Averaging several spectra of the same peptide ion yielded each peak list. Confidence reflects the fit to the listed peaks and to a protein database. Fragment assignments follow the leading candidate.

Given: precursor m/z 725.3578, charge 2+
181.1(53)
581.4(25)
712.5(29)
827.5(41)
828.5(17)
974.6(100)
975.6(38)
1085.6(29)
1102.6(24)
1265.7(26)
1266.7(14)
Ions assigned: y8 = 974.6, y7 = 827.5, y8 13C = 975.6, y6 = 712.5, y9-NH3 = 1085.6, y10 = 1265.7, y5 = 581.4, y9 = 1102.6, y7 13C = 828.5, y10 13C = 1266.7
Matches: {"AIYQFDMAVYTK": 0.99}
Modified residues: none
Chemical formula: C68H100N14O19S
Intensity explained: 87%
Bond coverage: 6 of 11
From protein: Polyamine oxidase 1 (MPAO1, O64411)
Residues: 317-328
Organism: Zea mays
Order not fixed by the main ion series: A1-I2, A8-K12

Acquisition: Sample organism: Zea mays. Peptide fragmentation: HCD. The fragment scans are low resolution (about ±0.5 m/z).